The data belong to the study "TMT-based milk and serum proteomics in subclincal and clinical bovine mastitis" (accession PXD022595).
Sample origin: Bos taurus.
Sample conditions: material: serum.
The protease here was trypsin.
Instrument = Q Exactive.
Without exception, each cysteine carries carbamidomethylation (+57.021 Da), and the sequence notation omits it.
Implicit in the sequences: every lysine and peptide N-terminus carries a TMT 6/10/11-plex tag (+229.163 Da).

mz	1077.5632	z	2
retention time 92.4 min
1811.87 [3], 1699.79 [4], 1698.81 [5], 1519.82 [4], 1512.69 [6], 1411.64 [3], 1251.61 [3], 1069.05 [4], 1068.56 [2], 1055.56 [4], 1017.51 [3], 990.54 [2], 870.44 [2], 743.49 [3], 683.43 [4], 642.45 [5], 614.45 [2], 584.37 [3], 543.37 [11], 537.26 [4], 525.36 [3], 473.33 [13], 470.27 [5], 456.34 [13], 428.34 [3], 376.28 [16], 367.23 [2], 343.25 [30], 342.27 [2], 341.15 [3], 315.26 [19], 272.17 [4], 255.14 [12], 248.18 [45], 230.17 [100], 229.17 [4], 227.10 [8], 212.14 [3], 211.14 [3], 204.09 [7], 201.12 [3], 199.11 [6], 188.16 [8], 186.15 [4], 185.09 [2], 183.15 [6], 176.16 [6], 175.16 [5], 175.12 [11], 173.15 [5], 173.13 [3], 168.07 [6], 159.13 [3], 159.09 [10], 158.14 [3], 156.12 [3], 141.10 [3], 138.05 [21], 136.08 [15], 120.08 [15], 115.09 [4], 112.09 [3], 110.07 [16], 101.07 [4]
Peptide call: IISVTCSFFNSQAPTPR (0.99)
Formula: C93[13C]4H153N24[15N]O28S
Error: -1.1 ppm
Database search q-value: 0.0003
Source protein: Fetuin-B (FETUB, Q58D62)
Position in protein: 252-268
Residues whose order the peaks leave open: N10-A13, P14-T15
Peak labels: 175.12: y1; 272.17: y2; 470.27: y4; 870.44: y8; 1017.51: y9; 1251.61: y11; 1411.64: y12; 1512.69: y13; 1698.81: y15; 1811.87: y16; 343.25: b1; 456.34: b2; 543.37: b3; 642.45: b4; 743.49: b5; 990.54: b7; 255.14: y2-NH3; 525.36: b3-H2O; 315.26: a1; 428.34: a2; 614.45: a4; 1068.56: prec-H2O++; 1069.05: prec-NH3++; 101.07: immonium Q; 112.09: immonium R-NH3; 120.08: immonium F; 230.17: cleaved tag